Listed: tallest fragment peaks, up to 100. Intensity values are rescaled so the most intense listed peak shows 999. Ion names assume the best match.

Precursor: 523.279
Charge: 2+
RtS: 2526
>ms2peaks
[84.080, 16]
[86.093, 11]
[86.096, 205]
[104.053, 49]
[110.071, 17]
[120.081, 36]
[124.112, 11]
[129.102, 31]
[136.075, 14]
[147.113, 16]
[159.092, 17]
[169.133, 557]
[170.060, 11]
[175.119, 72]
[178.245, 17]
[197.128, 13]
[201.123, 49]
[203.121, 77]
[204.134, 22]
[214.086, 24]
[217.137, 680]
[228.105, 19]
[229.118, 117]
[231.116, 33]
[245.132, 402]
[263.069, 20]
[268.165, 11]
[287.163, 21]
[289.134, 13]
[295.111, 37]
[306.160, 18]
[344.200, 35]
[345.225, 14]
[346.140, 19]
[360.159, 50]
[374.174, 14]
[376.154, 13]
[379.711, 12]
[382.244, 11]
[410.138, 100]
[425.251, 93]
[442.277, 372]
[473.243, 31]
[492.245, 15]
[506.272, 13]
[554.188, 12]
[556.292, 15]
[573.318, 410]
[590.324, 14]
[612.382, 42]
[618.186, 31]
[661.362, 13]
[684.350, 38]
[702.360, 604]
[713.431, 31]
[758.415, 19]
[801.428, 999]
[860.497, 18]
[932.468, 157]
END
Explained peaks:
175.12: y1
345.23: y3
442.28: y4
573.32: y5
287.16: y5++
702.36: y6
801.43: y7
932.47: y8
245.13: b2
344.20: b3
473.24: b4
425.25: y4-NH3
556.29: y5-NH3
684.35: y6-H2O
217.14: a2
201.12: internal VE-CO
203.12: internal MV-CO
229.12: internal VE
231.12: internal MV
268.17: internal PGI
360.16: internal MVE
86.10: imm. L/I
104.05: imm. M
Suggested sequence: LMVEMPGIR, 0.99
Modifications: none
Molecular formula: C45H80N12O12S2

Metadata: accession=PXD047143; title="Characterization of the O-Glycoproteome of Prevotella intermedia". The sample derives from Prevotella intermedia ATCC 25611 = DSM 20706. Protease used: trypsin. The mass spectrometer used for acquisition was Orbitrap Fusion Lumos.